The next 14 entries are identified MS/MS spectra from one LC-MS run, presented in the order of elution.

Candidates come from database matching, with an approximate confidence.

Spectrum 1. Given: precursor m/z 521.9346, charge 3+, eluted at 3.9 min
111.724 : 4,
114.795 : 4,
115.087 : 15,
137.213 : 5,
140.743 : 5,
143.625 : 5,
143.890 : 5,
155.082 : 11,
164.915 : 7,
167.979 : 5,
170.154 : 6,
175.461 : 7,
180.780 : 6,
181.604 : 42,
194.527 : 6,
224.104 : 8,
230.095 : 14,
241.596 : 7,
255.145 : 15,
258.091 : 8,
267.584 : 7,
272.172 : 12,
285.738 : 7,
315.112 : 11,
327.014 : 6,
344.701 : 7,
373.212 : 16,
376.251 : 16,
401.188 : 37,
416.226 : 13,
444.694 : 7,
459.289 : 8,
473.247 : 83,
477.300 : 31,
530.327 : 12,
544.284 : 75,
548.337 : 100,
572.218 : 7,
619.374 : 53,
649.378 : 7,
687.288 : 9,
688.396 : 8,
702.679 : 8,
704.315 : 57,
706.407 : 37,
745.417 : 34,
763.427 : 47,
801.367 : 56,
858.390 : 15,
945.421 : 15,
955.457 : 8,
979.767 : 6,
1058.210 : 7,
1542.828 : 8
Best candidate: [+304.2071]-ATAASGPC[+57.0215]AGGSPR
Confidence: secure
Modifications: a TMTpro tag on the N-terminus and carbamidomethylation on C8
Explained intensity: 76%
Annotation: y2 at 272.172, y4 at 416.226, y5 at 473.247, y6 at 544.284, y7 at 704.315, y8 at 801.367, y8^2 at 401.188, y9 at 858.390, y10 at 945.421, b1 at 376.251, b2 at 477.300, b3 at 548.337, b4 at 619.374, b5 at 706.407, b6 at 763.427, y2-NH3 at 255.145, y7-NH3 at 687.288, b2-H2O at 459.289, b3-H2O at 530.327, b5-H2O at 688.396, b6-H2O at 745.417, GP internal at 155.082, PC[+57.0215]-CO internal at 230.095, PC[+57.0215] internal at 258.091, GPC[+57.0215] internal at 315.112

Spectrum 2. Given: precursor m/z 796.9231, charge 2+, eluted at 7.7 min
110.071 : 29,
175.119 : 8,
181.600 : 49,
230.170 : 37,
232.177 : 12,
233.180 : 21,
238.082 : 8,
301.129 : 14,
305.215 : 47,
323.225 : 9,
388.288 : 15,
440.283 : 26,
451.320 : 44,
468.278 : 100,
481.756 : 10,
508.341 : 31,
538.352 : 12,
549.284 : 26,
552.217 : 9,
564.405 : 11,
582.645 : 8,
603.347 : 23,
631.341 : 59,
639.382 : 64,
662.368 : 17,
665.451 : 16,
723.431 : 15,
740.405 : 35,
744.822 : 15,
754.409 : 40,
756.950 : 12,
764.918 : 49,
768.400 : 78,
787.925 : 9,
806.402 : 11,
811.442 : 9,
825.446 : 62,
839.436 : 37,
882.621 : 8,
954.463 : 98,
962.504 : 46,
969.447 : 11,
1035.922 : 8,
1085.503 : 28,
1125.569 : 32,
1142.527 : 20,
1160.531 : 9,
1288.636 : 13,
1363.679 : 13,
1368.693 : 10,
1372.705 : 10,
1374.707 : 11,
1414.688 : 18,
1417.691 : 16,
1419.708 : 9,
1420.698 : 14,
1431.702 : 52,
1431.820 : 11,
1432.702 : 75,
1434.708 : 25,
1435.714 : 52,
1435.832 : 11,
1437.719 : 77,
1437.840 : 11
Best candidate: [+304.2071]-YYHADMGK[+304.2071]
Confidence: secure
Modifications: a TMTpro tag on the N-terminus and a TMTpro tag on K8
Explained intensity: 53%
Annotation: y1 at 451.320, y2 at 508.341, y3 at 639.382, y4 at 754.409, y5 at 825.446, y6 at 962.504, y6^2 at 481.756, y7 at 1125.569, b1 at 468.278, b2 at 631.341, b3 at 768.400, b4 at 839.436, b5 at 954.463, b6 at 1085.503, b7 at 1142.527, a1 at 440.283, a2 at 603.347, a3 at 740.405, a4 at 811.442, YH internal at 301.129, immonium H at 110.071, cleaved tag at 305.215

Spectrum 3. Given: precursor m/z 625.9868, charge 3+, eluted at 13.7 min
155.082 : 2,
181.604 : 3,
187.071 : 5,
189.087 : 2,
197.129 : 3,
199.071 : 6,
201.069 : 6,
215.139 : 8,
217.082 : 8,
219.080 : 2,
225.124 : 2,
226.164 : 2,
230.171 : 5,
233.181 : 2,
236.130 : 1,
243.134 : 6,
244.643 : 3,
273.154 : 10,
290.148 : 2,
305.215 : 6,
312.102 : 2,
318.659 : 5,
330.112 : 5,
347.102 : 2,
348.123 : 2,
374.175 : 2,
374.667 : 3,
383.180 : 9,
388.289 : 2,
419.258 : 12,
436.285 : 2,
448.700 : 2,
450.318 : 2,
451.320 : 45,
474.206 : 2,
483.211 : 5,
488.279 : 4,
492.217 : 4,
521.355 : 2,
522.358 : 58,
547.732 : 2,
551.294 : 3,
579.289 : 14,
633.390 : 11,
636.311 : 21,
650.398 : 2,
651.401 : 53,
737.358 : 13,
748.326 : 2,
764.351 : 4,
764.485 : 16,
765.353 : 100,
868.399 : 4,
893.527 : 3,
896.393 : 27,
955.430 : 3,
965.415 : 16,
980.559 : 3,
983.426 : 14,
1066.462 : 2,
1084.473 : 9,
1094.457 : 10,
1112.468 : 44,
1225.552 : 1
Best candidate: [+304.2071]-NC[+57.0215]GEMSEIEAK[+304.2071]
Confidence: secure
Modifications: a TMTpro tag on the N-terminus, carbamidomethylation on C2 and a TMTpro tag on K11
Explained intensity: 86%
Annotation: y1 at 451.320, y1^2 at 226.164, y2 at 522.358, y3 at 651.401, y4 at 764.485, y5 at 893.527, y6 at 980.559, b1 at 419.258, b2 at 579.289, b3 at 636.311, b4 at 765.353, b5 at 896.393, b6 at 983.426, b7 at 1112.468, b8 at 1225.552, y3-H2O at 633.390, b4-NH3 at 748.326, b6-H2O at 965.415, b7-H2O at 1094.457, a2 at 551.294, a4 at 737.358, a5 at 868.399, a6 at 955.430, a7 at 1084.473, GE internal at 187.071, SE-CO internal at 189.087, SE-H2O internal at 199.071, MS-H2O internal at 201.069, EI-CO internal at 215.139, SE internal at 217.082, MS internal at 219.080, EI-H2O internal at 225.124, EI internal at 243.134, EMS-H2O internal at 330.112, C[+57.0215]GE internal at 347.102, EMS internal at 348.123, cleaved tag at 305.215

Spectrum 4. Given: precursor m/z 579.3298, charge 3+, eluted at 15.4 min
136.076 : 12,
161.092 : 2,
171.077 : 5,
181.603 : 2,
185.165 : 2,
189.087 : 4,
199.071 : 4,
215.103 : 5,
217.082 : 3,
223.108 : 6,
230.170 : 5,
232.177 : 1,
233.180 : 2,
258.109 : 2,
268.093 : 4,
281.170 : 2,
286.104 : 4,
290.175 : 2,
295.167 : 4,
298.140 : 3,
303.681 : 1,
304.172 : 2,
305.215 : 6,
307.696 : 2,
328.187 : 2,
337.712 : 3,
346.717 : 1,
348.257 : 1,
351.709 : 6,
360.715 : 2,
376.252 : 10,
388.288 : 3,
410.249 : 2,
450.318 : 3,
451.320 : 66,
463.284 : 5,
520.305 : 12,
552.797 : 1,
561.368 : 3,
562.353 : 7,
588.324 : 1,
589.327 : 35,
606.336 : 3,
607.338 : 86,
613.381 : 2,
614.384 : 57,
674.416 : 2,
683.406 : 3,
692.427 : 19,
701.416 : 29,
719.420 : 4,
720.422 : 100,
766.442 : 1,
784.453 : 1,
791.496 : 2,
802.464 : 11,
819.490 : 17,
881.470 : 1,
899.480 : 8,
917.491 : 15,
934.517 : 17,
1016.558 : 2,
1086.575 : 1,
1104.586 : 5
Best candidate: [+304.2071]-ASGSLVDTSYK[+304.2071]
Confidence: secure
Modifications: a TMTpro tag on the N-terminus and a TMTpro tag on K11
Explained intensity: 86%
Annotation: y1 at 451.320, y2 at 614.384, y2^2 at 307.696, y3 at 701.416, y4 at 802.464, y5 at 917.491, y6 at 1016.558, b1 at 376.252, b2 at 463.284, b3 at 520.305, b4 at 607.338, b5 at 720.422, b6 at 819.490, b7 at 934.517, y3-H2O at 683.406, y4-H2O at 784.453, y5-H2O at 899.480, b4-H2O at 589.327, b9-H2O at 1104.586, a1 at 348.257, a5 at 692.427, a6 at 791.496, TS-CO internal at 161.092, TS-H2O internal at 171.077, TS internal at 189.087, DT-H2O internal at 199.071, VD internal at 215.103, DT internal at 217.082, LVD internal at 328.187, immonium Y at 136.076, cleaved tag at 305.215

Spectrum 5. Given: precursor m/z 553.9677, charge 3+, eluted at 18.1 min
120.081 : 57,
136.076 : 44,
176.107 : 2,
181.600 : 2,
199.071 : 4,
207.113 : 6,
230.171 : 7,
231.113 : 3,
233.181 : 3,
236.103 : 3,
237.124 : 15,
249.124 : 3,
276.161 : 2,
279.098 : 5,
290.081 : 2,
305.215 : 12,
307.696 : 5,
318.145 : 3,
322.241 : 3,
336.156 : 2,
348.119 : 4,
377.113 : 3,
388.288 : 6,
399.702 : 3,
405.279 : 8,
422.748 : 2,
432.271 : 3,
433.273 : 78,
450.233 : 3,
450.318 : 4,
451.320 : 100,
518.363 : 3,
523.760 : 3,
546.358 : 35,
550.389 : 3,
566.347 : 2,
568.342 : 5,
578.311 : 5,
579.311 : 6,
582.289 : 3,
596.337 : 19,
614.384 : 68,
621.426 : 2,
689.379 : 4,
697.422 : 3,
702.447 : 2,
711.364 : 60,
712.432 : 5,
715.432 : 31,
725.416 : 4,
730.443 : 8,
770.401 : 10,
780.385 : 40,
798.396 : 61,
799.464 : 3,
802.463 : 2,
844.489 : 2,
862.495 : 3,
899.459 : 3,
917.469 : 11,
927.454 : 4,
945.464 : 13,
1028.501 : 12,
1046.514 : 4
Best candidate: [+304.2071]-QYDSFTYK[+304.2071]
Confidence: secure
Modifications: a TMTpro tag on the N-terminus and a TMTpro tag on K8
Explained intensity: 80%
Annotation: y1 at 451.320, y2 at 614.384, y2^2 at 307.696, y3 at 715.432, y4 at 862.495, b1 at 433.273, b2 at 596.337, b3 at 711.364, b4 at 798.396, b5 at 945.464, b6 at 1046.514, y3-H2O at 697.422, y4-H2O at 844.489, y4-H2O^2 at 422.748, b2-NH3 at 579.311, b4-H2O at 780.385, b5-H2O at 927.454, b6-H2O at 1028.501, a1 at 405.279, a2 at 568.342, a4 at 770.401, a5 at 917.469, FT-H2O internal at 231.113, FT internal at 249.124, YD internal at 279.098, SFT-H2O internal at 318.145, SFT internal at 336.156, immonium F at 120.081, immonium Y at 136.076, cleaved tag at 305.215

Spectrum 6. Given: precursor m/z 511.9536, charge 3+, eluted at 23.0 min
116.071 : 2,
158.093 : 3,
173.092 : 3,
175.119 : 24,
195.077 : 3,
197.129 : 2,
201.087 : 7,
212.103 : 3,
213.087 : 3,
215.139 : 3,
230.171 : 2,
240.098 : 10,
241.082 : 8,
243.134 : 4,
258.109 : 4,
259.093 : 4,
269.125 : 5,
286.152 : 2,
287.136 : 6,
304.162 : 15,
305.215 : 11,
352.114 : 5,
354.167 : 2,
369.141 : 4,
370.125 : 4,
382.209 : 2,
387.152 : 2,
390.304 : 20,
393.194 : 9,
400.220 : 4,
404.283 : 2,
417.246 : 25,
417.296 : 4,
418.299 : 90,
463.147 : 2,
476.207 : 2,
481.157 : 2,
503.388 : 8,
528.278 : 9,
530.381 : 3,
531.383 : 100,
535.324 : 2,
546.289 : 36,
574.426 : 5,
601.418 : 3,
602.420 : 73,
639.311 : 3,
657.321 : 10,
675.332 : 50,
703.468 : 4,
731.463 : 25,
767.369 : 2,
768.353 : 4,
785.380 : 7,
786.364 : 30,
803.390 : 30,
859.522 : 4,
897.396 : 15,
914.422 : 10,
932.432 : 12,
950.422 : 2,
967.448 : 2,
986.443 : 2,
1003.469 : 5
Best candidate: [+304.2071]-LLAEQEELER
Confidence: secure
Modifications: a TMTpro tag on the N-terminus
Explained intensity: 90%
Annotation: y1 at 175.119, y2 at 304.162, y3 at 417.246, y4 at 546.289, y5 at 675.332, y6 at 803.390, y7 at 932.432, y8 at 1003.469, b1 at 418.299, b2 at 531.383, b3 at 602.420, b4 at 731.463, b5 at 859.522, y1-NH3 at 158.093, y2-H2O at 286.152, y2-NH3 at 287.136, y3-NH3 at 400.220, y4-H2O at 528.278, y5-H2O at 657.321, y6-H2O at 785.380, y6-NH3 at 786.364, y6-H2O^2 at 393.194, y7-H2O at 914.422, y8-NH3 at 986.443, a1 at 390.304, a2 at 503.388, a3 at 574.426, a4 at 703.468, AE-CO internal at 173.092, AE internal at 201.087, EL-CO internal at 215.139, EQ-H2O internal at 240.098, EE-H2O internal at 241.082, EL internal at 243.134, EQ internal at 258.109, EE internal at 259.093, EQE-H2O internal at 369.141, EQE internal at 387.152, cleaved tag at 305.215

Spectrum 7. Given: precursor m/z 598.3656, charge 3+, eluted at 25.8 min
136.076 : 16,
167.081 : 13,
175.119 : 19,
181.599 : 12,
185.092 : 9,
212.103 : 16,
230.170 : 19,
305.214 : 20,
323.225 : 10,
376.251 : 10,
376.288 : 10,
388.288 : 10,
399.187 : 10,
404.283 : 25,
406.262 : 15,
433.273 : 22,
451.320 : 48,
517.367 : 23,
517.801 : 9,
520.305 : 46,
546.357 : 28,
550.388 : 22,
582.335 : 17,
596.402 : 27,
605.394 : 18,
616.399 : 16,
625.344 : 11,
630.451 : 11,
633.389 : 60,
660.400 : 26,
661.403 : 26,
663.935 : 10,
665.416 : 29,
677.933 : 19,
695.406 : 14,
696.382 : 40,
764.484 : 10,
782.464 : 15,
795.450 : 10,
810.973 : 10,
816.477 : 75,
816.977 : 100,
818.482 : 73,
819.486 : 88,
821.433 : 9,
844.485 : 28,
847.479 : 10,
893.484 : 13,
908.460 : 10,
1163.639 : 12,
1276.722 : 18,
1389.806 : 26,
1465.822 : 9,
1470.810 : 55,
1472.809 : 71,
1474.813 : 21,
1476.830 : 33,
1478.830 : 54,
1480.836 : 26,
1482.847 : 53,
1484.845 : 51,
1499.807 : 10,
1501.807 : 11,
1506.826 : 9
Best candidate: [+304.2071]-VIIEK[+304.2071]YYTR
Confidence: probable
Modifications: a TMTpro tag on the N-terminus and a TMTpro tag on K5
Explained intensity: 15%
Annotation: y1 at 175.119, y5^2 at 517.801, y6 at 1163.639, y7 at 1276.722, y8 at 1389.806, y8^2 at 695.406, b1 at 404.283, b2 at 517.367, b3 at 630.451, b5^2 at 596.402, b6^2 at 677.933, a1 at 376.288, immonium Y at 136.076, cleaved tag at 305.214

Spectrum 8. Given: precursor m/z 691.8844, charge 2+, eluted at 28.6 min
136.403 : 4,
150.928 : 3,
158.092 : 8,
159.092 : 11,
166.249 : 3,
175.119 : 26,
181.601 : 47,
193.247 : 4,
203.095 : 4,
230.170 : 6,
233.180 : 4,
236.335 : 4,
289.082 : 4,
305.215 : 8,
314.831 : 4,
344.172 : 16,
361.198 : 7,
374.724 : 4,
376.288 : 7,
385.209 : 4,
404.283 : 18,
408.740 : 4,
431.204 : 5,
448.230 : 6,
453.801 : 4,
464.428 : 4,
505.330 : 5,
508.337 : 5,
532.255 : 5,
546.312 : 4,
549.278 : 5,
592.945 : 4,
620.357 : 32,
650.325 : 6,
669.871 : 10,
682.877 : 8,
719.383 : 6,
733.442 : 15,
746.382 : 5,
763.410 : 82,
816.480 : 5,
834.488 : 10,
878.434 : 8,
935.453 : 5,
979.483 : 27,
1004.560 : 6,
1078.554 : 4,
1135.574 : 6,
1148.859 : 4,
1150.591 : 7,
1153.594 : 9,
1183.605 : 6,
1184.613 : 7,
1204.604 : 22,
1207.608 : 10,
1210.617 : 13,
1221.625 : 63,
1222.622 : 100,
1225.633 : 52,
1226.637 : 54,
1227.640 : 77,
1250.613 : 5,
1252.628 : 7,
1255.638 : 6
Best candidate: [+304.2071]-VTDLTTSWR
Confidence: secure
Modifications: a TMTpro tag on the N-terminus
Explained intensity: 36%
Annotation: y1 at 175.119, y2 at 361.198, y3 at 448.230, y4 at 549.278, y5 at 650.325, y6 at 763.410, y7 at 878.434, y8 at 979.483, b1 at 404.283, b2 at 505.330, b3 at 620.357, b4 at 733.442, b5 at 834.488, y1-NH3 at 158.092, y2-NH3 at 344.172, y3-NH3 at 431.204, y4-NH3 at 532.255, y6-NH3 at 746.382, b5-H2O at 816.480, b7-H2O at 1004.560, a1 at 376.288, prec-H2O^2 at 682.877, immonium W at 159.092, cleaved tag at 305.215

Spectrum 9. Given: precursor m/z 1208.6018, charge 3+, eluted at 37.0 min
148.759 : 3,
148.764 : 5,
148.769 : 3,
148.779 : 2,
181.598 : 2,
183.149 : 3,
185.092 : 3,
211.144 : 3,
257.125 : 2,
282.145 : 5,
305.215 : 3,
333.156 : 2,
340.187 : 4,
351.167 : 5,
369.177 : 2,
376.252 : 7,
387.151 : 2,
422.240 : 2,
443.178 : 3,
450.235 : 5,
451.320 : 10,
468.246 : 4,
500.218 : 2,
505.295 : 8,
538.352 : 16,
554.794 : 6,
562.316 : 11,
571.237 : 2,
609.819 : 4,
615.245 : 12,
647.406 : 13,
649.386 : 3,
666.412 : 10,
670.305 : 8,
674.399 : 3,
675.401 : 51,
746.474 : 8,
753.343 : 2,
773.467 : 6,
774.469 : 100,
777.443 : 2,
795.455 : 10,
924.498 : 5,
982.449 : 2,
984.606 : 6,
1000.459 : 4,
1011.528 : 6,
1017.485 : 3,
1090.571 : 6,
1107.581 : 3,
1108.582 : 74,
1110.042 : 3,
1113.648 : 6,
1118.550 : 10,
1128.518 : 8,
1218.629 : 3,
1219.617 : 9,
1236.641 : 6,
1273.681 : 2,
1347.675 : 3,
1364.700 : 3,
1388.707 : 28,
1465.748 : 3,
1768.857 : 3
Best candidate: [+304.2071]-AEGLVPLEC[+57.0215]DPPSSVSDTTQQPSEEQSK[+304.2071]
Confidence: secure
Modifications: a TMTpro tag on the N-terminus, carbamidomethylation on C9 and a TMTpro tag on K28
Explained intensity: 88%
Annotation: y1 at 451.320, y2 at 538.352, y3 at 666.412, y4 at 795.455, y5 at 924.498, y6 at 1011.528, y7 at 1108.582, y7^2 at 554.794, y8 at 1236.641, y9 at 1364.700, y10 at 1465.748, y13 at 1768.857, y18^2 at 1118.550, b1 at 376.252, b2 at 505.295, b3 at 562.316, b4 at 675.401, b5 at 774.469, b7 at 984.606, b8 at 1113.648, b9 at 1273.681, b10 at 1388.707, y3-NH3 at 649.386, y4-H2O at 777.443, y7-H2O at 1090.571, y8-H2O at 1218.629, y8-NH3 at 1219.617, y8-H2O^2 at 609.819, y9-NH3 at 1347.675, y18-NH3^2 at 1110.042, a4 at 647.406, a5 at 746.474, PL-CO internal at 183.149, PS internal at 185.092, PL internal at 211.144, QQ internal at 257.125, PPS internal at 282.145, PLE internal at 340.187, PPSS internal at 369.177, EEQ internal at 387.151, PSEE internal at 443.178, PPSSV internal at 468.246, PLEC[+57.0215] internal at 500.218, PSEEQ internal at 571.237, PLEC[+57.0215]D internal at 615.245, cleaved tag at 305.215

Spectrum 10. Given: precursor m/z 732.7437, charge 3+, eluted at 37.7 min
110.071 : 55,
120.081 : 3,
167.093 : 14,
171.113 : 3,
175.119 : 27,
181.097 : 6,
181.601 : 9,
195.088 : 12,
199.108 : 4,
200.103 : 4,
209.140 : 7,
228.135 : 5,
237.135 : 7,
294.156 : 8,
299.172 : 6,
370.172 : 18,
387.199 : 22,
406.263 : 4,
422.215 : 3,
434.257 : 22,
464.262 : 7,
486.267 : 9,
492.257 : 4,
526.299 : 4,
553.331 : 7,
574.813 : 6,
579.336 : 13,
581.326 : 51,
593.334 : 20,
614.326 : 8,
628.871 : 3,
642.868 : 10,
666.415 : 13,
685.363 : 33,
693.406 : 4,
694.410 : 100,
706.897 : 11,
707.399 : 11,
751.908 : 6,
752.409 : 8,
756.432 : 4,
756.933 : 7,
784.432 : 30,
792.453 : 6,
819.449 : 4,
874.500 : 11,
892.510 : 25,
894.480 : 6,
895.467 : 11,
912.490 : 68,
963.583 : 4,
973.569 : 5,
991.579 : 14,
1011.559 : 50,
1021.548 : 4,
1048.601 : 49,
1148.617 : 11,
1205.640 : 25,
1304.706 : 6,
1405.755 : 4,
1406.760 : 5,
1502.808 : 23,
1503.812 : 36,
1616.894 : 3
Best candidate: [+304.2071]-EFLPTVGHVQVAQVPDR
Confidence: secure
Modifications: a TMTpro tag on the N-terminus
Explained intensity: 95%
Annotation: y1 at 175.119, y3 at 387.199, y4 at 486.267, y5 at 614.326, y6 at 685.363, y7 at 784.432, y8 at 912.490, y9 at 1011.559, y10 at 1148.617, y10^2 at 574.813, y11 at 1205.640, y12 at 1304.706, y13 at 1405.755, y14 at 1502.808, y14^2 at 751.908, b1 at 434.257, b2 at 581.326, b3 at 694.410, b5 at 892.510, b6 at 991.579, b7 at 1048.601, b8^2 at 593.334, b9^2 at 642.868, b10^2 at 706.897, b11^2 at 756.432, y3-NH3 at 370.172, y8-H2O at 894.480, y8-NH3 at 895.467, b5-H2O at 874.500, b6-H2O at 973.569, a1 at 406.263, a2 at 553.331, a3 at 666.415, a6 at 963.583, GH-CO internal at 167.093, VA internal at 171.113, PT-H2O internal at 181.097, GH internal at 195.088, PT internal at 199.108, AQ internal at 200.103, HV-CO internal at 209.140, VQ internal at 228.135, HV internal at 237.135, VGH internal at 294.156, QVA internal at 299.172, GHVQ internal at 422.215, HVQV internal at 464.262, PTVGH internal at 492.257, immonium H at 110.071, immonium F at 120.081, b10^2+i at 707.399, y14^2+i at 752.409, b11^2+i at 756.933, y13+i at 1406.760, y14+i at 1503.812

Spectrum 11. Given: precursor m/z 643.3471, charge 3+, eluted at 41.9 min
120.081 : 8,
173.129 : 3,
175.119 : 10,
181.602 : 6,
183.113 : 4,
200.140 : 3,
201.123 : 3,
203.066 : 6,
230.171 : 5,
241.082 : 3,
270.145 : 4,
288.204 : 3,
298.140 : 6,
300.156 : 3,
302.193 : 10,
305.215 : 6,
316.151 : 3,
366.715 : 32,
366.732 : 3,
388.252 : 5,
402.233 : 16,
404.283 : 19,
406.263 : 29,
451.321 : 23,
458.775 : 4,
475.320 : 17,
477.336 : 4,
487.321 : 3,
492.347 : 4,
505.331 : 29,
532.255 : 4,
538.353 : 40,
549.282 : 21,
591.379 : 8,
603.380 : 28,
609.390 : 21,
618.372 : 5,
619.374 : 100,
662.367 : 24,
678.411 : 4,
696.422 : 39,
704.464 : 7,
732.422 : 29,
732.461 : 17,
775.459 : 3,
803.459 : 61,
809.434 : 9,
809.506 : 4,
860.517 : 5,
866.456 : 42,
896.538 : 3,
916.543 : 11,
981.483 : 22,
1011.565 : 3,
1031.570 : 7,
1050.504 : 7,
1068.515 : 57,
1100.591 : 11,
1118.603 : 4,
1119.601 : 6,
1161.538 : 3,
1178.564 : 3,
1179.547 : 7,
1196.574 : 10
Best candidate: [+304.2071]-TVNLQSDGFIC[+57.0215]TIR
Confidence: secure
Modifications: a TMTpro tag on the N-terminus and carbamidomethylation on C11
Explained intensity: 50%
Annotation: y1 at 175.119, y2 at 288.204, y4 at 549.282, y5 at 662.367, y6 at 809.434, y7 at 866.456, y8 at 981.483, y9 at 1068.515, y10 at 1196.574, b1 at 406.263, b2 at 505.331, b3 at 619.374, b4 at 732.461, b5 at 860.517, b8 at 1119.601, y4-NH3 at 532.255, y9-H2O at 1050.504, y10-H2O at 1178.564, y10-NH3 at 1179.547, b2-H2O at 487.321, a2 at 477.336, a3 at 591.379, a4 at 704.464, SD internal at 203.066, immonium F at 120.081, cleaved tag at 305.215
Looks chimeric with: [+304.2071]-VAQEAIDSLSASK[+304.2071] [z=3] - y1 at 451.321, b2 at 475.320, y2 at 538.353, b3 at 603.380, y3 at 609.390, y4 at 696.422, b4 at 732.422, b5 at 803.459, y5 at 809.506, y6 at 896.538, b6 at 916.543, y7 at 1011.565, b7 at 1031.570, b8 at 1118.603

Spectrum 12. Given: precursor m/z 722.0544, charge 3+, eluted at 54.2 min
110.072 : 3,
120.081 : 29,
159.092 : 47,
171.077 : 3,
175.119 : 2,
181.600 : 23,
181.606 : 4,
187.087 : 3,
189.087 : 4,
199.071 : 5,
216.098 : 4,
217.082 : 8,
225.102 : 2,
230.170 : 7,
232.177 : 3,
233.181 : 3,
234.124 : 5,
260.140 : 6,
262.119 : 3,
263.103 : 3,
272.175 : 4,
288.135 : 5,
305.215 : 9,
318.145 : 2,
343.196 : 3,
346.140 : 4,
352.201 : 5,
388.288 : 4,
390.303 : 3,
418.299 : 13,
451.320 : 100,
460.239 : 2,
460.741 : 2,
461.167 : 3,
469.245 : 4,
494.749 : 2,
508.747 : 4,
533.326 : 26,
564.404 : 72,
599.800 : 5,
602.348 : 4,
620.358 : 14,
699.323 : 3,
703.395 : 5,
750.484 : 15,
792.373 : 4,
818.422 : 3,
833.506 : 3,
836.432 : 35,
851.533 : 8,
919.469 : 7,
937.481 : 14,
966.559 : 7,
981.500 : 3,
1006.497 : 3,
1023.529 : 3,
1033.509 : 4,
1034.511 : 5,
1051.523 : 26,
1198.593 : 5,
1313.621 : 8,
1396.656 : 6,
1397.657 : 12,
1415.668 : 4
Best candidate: [+304.2071]-LDSTDTNFDTWIK[+304.2071]
Confidence: secure
Modifications: a TMTpro tag on the N-terminus and a TMTpro tag on K13
Explained intensity: 80%
Annotation: y1 at 451.320, y2 at 564.404, y3 at 750.484, y4 at 851.533, y5 at 966.559, b1 at 418.299, b2 at 533.326, b3 at 620.358, b5 at 836.432, b6 at 937.481, b7 at 1051.523, b8 at 1198.593, b9 at 1313.621, b3-H2O at 602.348, b4-H2O at 703.395, b5-H2O at 818.422, b6-H2O at 919.469, b7-H2O at 1033.509, b10-H2O at 1396.656, a1 at 390.303, a7 at 1023.529, ST-H2O internal at 171.077, ST internal at 189.087, TD-H2O internal at 199.071, TN internal at 216.098, TD internal at 217.082, NF-CO internal at 234.124, TW-CO internal at 260.140, NF internal at 262.119, FD internal at 263.103, TW internal at 288.135, immonium F at 120.081, immonium W at 159.092, cleaved tag at 305.215, b7-H2O+i at 1034.511

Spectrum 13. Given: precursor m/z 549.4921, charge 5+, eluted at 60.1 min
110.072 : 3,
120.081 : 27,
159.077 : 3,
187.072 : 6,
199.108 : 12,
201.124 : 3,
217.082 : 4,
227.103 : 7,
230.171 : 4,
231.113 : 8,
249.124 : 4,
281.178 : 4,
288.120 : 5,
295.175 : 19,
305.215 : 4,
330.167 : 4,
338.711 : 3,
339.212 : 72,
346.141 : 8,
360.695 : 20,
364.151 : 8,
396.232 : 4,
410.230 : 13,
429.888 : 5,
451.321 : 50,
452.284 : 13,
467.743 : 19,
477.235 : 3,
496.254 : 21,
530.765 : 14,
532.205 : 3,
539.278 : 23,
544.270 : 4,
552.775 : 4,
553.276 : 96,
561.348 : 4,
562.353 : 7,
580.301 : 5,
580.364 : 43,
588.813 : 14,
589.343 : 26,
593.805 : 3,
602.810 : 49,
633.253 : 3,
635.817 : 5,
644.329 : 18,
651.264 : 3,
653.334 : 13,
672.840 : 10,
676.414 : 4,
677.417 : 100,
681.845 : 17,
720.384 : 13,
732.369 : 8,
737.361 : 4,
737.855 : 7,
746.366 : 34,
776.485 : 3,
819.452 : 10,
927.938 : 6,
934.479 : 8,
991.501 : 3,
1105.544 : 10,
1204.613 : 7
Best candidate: [+304.2071]-FHMVDGNVTGEFTDLVPEK[+304.2071]
Confidence: secure
Modifications: a TMTpro tag on the N-terminus and a TMTpro tag on K19
Explained intensity: 89%
Annotation: y1 at 451.321, y2 at 580.364, y3 at 677.417, y3^2 at 339.212, y4 at 776.485, b1 at 452.284, b2 at 589.343, b2^2 at 295.175, b3 at 720.384, b3^2 at 360.695, b4 at 819.452, b4^2 at 410.230, b5 at 934.479, b5^2 at 467.743, b6 at 991.501, b6^2 at 496.254, b7 at 1105.544, b7^2 at 553.276, b8 at 1204.613, b8^2 at 602.810, b9^2 at 653.334, b10^2 at 681.845, b11^2 at 746.366, b14^2 at 927.938, y2-H2O at 562.353, b7-H2O^2 at 544.270, b8-H2O^2 at 593.805, b9-H2O^2 at 644.329, b10-H2O^2 at 672.840, b11-H2O^2 at 737.361, b11-NH3^2 at 737.855, a2 at 561.348, TG internal at 159.077, GE internal at 187.072, PE-CO internal at 199.108, VT internal at 201.124, TD internal at 217.082, PE internal at 227.103, FT-H2O internal at 231.113, FT internal at 249.124, TGE internal at 288.120, TDL internal at 330.167, FTD-H2O internal at 346.141, FTD internal at 364.151, FTDL internal at 477.235, immonium H at 110.072, immonium F at 120.081, cleaved tag at 305.215

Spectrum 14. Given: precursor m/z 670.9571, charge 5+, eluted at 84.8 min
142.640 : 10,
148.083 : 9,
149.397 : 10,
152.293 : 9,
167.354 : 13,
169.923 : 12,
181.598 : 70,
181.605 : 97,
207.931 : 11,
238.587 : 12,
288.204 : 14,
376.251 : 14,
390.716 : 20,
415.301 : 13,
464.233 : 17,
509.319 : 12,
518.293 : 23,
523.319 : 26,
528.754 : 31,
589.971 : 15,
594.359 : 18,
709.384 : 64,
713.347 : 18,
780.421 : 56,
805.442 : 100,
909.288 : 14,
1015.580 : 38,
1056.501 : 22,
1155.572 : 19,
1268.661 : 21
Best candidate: [+304.2071]-AFADAM[+15.9949]EVIPSTLAENAGLNPISTVTELR
Confidence: probable
Modifications: a TMTpro tag on the N-terminus and oxidation on M6
Explained intensity: 51%
Annotation: y2 at 288.204, y4 at 518.293, y7 at 805.442, y9 at 1015.580, b1 at 376.251, b2 at 523.319, b3 at 594.359, b4 at 709.384, b5 at 780.421, b7 at 1056.501, b8 at 1155.572, b9 at 1268.661

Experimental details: Sample source (organism): Mus musculus. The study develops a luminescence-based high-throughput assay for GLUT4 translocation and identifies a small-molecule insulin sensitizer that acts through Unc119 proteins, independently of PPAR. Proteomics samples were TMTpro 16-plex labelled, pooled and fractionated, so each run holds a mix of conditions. Reduction, alkylation, SP3 cleanup, trypsin/Lys-C digestion, TMTpro-16plex labelling, pooling, basic pH reverse-phase fractionation (24 fractions, 12 analysed), stage-tip desalting, LC-MS/MS on Orbitrap Eclipse. Experimental condition: multiplex: pooled TMTpro-16plex channels of mixed experimental conditions. The peptides come from proteins digested with trypsin. Spectra from Orbitrap Eclipse, fragmentation method HCD.